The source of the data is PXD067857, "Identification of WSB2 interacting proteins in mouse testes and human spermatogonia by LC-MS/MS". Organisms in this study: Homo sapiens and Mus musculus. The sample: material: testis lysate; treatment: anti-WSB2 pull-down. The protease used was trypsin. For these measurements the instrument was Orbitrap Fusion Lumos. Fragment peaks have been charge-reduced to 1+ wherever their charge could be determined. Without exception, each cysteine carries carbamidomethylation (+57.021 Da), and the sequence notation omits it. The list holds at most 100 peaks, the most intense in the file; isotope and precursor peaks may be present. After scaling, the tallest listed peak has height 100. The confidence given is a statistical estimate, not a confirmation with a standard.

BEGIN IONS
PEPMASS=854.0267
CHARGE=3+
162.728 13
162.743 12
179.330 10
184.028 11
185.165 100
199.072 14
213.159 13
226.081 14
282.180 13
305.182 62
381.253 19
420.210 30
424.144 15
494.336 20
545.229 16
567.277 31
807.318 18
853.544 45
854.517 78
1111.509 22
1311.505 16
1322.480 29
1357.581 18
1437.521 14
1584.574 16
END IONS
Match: VIENTDGSEEEMDARDSDFN(deam)GTK, probability 90%
PTMs: deamidation on N20
Formula: C102H158N28O47S
Precursor error: +1.1 ppm
Explained intensity: 43%
Taxon: Mus musculus
Observed mass: 2559.058 Da
Stretches of unproven order: V1-I2, E3-E11, M12-D13, A14-D18, G21-K23
Annotated peaks: a2 = 185.165; b2 = 213.159; y3 = 305.182; y4 = 420.210; y5 = 567.277; y10 = 1111.509; y12 = 1357.581